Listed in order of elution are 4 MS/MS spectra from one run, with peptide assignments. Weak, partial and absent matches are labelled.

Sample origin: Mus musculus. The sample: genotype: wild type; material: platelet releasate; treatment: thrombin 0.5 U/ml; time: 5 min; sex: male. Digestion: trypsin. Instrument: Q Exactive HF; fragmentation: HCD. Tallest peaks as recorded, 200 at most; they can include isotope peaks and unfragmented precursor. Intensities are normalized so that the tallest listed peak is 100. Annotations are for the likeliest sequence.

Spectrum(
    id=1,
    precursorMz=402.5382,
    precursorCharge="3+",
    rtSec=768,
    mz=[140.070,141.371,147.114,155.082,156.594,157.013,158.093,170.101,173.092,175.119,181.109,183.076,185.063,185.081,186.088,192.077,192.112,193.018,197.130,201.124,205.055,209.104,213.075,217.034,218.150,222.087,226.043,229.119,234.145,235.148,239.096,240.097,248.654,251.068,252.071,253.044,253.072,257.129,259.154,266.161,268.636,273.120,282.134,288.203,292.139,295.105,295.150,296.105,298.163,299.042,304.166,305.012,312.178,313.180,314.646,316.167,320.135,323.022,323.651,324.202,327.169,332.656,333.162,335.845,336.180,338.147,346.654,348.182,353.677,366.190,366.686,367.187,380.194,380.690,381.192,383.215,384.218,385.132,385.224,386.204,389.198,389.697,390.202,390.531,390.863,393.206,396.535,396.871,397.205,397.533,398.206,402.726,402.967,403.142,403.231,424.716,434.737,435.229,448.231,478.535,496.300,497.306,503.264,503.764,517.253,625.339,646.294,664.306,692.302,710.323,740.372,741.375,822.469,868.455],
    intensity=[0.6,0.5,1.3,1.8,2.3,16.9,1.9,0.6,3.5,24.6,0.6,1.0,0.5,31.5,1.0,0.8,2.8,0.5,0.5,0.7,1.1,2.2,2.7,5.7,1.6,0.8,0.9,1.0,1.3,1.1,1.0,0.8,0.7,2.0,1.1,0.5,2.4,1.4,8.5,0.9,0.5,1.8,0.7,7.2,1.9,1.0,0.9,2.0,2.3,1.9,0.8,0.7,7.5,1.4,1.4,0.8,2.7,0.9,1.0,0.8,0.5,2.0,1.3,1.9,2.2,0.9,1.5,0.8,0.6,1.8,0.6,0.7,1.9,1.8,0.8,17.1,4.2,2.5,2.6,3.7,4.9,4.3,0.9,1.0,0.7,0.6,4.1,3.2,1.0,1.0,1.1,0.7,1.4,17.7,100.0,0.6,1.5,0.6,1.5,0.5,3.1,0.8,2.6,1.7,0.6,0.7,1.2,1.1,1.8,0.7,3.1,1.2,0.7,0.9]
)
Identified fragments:
y1	175.12
y2	312.18
y2(2+)	156.59
y3	383.22
y3(2+)	192.11
y4	496.30
y4(2+)	248.65
y5	625.34
y6	740.37
y7	868.46
y7(2+)	434.74
y8(2+)	503.26
y8(3+)	335.85
b3	338.15
b6	710.32
y1-NH3	158.09
y2-NH3	295.15
y3-NH3	366.19
y5-H2O(2+)	304.17
b2-H2O	183.08
b3-H2O	320.14
b4-H2O	448.23
b5-H2O(2+)	282.13
b6-H2O	692.30
b6-H2O(2+)	346.65
a2	173.09
parent-H2O(3+)	396.54
y2 isotope	313.18
y8(3+) isotope	336.18
y3 isotope	384.22
parent-H2O(3+) isotope	396.87
parent-H2O(3+) 2nd isotope	397.21
y4 isotope	497.31
y8(2+) isotope	503.76
y6 isotope	741.38
Proposed sequence: EAHKS(fo)EIAHR
P(correct): 90%

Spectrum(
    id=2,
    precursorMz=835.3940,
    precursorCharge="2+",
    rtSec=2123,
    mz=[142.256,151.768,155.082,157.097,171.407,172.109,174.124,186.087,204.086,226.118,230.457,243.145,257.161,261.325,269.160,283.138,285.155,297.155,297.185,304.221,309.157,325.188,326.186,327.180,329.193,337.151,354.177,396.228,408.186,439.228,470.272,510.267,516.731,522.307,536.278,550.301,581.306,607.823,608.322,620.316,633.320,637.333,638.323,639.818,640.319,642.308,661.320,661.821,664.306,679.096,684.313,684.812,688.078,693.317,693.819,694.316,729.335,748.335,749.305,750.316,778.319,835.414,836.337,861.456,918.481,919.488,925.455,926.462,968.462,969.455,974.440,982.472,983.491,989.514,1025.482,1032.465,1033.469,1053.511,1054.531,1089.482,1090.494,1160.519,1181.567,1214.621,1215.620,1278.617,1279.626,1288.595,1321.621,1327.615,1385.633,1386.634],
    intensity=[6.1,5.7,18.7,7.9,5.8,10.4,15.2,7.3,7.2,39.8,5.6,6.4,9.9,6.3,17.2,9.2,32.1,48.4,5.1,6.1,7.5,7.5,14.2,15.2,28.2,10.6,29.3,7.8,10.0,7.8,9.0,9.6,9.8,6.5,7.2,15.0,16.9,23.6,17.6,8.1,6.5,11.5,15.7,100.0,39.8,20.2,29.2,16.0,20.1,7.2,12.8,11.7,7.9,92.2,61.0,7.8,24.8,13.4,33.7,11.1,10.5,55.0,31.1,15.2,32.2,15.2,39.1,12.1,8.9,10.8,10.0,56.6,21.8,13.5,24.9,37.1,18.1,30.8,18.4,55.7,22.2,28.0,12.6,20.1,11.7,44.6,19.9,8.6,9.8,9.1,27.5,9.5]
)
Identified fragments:
y3	329.19
y6	749.31
y9	1032.47
y9(2+)	516.73
y10	1089.48
y11	1160.52
y13	1288.60
y14	1385.63
y14(2+)	693.32
b2	157.10
b3	285.16
b5	439.23
b6	510.27
b7	581.31
b8	638.32
b13	1181.57
y9-CH4SO	968.46
y10-CH4SO	1025.48
y14-CH4SO(2+)	661.32
y14-H2O(2+)	684.31
y15-H2O(2+)	748.34
b8-H2O	620.32
a3	257.16
internal PGA	226.12
internal GQP	283.14
internal PGAA	297.16
internal AGPV	325.19
internal QPGA	354.18
y14-CH4SO(2+) isotope	661.82
y14-H2O(2+) isotope	684.81
y14(2+) isotope	693.82
y14(2+) 2nd isotope	694.32
y9 isotope	1033.47
y10 isotope	1090.49
y14 isotope	1386.63
Proposed sequence: VGQPGAAGPVSP(ox)M(ox)C(cam)PGR
P(correct): 50%
Other contenders: VGQPGAAGPVSPM(ox)C(cam)P(ox)GR - 20%; none of these - 30%
The doubt is over which residue is modified.

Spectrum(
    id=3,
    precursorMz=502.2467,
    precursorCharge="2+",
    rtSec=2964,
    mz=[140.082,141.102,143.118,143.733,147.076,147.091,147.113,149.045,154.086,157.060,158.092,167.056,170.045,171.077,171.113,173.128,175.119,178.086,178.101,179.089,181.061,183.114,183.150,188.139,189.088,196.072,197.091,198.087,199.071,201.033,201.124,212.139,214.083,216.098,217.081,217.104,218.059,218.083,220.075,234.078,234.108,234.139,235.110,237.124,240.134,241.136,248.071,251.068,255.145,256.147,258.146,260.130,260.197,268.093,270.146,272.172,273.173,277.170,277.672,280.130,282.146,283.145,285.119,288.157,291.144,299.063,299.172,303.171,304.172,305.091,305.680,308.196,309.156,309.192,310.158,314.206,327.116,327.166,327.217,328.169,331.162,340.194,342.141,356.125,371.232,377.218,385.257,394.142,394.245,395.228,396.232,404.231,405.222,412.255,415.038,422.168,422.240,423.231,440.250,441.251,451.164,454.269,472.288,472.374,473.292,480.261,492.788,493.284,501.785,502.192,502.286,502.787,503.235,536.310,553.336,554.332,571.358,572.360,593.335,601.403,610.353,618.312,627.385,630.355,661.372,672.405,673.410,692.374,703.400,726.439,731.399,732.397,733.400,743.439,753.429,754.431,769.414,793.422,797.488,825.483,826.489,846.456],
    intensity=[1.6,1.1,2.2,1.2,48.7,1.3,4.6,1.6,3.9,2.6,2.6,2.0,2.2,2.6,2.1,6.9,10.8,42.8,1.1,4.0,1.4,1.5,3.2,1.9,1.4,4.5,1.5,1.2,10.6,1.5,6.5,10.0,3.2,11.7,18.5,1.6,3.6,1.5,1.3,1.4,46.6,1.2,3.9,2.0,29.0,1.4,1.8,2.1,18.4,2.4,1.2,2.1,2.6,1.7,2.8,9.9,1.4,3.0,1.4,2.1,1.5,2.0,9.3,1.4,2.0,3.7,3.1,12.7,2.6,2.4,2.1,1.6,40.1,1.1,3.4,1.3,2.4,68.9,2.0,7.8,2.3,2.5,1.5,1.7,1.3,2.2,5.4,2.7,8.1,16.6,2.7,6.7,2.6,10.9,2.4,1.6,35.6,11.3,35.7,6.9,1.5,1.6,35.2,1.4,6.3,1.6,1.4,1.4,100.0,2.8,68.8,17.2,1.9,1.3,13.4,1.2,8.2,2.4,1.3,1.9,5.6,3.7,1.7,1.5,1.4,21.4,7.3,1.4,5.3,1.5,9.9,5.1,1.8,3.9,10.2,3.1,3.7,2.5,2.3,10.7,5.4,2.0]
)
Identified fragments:
y1	147.08
y2	234.11
y3	394.14
y4	451.16
b2	240.13
b3	327.17
b4	440.25
b5	553.34
b6	610.35
y2-H2O	216.10
y2-NH3	217.08
b3-H2O	309.16
b4-H2O	422.24
b5-NH3	536.31
b6-NH3	593.34
a2	212.14
a3	299.17
a4	412.26
internal LG-CO	143.12
internal LG	171.11
internal SI-CO	173.13
internal SI-H2O	183.11
internal SI	201.12
internal GC(cam)	218.06
internal C(cam)S-CO	220.08
internal C(cam)S	248.07
internal GC(cam)S	305.09
internal SIL	314.21
y2-NH3 isotope	218.08
y2 isotope	235.11
b2 isotope	241.14
b3-H2O isotope	310.16
b3 isotope	328.17
b4 isotope	441.25
Proposed sequence: (+26)-VNSILGC(cam)SQ
P(correct): 90%

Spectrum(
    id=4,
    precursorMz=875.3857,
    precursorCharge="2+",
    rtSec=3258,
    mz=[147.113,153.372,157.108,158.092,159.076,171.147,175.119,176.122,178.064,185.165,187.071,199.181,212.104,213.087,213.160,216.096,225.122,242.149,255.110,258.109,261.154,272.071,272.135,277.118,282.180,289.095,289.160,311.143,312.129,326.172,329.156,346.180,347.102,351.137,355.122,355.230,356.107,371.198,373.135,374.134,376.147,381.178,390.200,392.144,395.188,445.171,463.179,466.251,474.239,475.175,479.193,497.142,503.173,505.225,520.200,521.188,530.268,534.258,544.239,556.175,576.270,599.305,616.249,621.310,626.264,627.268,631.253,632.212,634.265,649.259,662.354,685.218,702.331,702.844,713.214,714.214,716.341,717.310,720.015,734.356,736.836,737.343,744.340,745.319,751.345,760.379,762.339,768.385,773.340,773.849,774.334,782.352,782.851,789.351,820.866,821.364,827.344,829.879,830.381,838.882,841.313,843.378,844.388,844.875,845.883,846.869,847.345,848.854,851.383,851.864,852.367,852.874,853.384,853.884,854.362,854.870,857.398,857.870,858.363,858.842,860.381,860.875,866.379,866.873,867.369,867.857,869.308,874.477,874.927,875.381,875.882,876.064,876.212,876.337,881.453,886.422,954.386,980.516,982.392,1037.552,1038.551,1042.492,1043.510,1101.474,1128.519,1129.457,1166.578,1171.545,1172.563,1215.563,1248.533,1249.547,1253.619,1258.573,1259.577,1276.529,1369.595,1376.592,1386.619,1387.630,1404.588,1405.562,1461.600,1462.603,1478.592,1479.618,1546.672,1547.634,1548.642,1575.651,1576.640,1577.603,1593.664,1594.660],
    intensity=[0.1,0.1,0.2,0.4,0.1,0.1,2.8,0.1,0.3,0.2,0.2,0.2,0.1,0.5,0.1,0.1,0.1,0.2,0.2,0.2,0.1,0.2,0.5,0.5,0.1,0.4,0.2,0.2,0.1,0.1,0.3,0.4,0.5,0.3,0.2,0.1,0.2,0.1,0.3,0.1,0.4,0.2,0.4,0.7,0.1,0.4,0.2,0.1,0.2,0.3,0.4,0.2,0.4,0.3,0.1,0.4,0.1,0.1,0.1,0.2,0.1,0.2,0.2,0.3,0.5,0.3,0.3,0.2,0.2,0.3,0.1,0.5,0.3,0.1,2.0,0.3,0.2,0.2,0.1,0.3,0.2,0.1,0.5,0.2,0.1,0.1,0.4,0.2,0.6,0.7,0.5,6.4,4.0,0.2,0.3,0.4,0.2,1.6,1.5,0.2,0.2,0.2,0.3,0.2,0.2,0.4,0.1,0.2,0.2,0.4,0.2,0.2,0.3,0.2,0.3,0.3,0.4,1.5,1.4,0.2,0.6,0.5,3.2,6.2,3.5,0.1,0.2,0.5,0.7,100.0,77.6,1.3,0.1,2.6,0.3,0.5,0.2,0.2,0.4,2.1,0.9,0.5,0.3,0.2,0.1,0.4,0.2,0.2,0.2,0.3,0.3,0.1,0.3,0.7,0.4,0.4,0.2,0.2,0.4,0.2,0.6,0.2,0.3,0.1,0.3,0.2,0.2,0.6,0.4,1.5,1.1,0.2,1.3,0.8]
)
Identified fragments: no ion series assigned
Proposed sequence: no peptide assigned